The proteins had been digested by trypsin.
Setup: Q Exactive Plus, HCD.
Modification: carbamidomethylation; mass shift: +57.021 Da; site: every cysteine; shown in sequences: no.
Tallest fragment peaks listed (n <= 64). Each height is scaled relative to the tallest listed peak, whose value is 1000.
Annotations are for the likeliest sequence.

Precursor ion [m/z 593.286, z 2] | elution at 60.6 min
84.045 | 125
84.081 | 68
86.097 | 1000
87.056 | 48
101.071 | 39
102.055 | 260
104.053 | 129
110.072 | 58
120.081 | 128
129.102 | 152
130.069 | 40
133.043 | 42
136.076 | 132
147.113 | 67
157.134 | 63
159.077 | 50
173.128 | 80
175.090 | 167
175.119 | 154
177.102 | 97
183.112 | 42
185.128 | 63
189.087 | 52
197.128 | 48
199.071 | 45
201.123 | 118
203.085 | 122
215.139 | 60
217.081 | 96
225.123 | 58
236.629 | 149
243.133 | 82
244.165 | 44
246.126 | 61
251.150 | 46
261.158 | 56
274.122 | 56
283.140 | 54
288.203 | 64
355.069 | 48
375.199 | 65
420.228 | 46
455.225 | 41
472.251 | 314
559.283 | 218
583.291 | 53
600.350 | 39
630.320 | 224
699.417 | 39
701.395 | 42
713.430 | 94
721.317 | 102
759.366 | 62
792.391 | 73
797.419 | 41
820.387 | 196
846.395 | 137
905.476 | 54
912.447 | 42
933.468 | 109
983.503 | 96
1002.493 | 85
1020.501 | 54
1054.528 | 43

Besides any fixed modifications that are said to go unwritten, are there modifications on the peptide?
No modifications to list.

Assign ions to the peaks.
147.113: y1+ +K
420.228: y3+ +CL
583.291: y4+ +Y
797.419: y6+ +TL
912.447: y7+ +D
1054.528: y9+ +AA
203.085: b2+ +MA
274.122: b3+ +A
129.102: y1-H2O+
175.090: a2+
246.126: a3+
84.081: Imm-K-NH3
86.097: Imm-L/I
104.053: Imm-M
133.043: Imm-C(cam)
136.076: Imm-Y

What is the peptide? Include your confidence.
MAADTLYCLK
Certainty: firm, 99%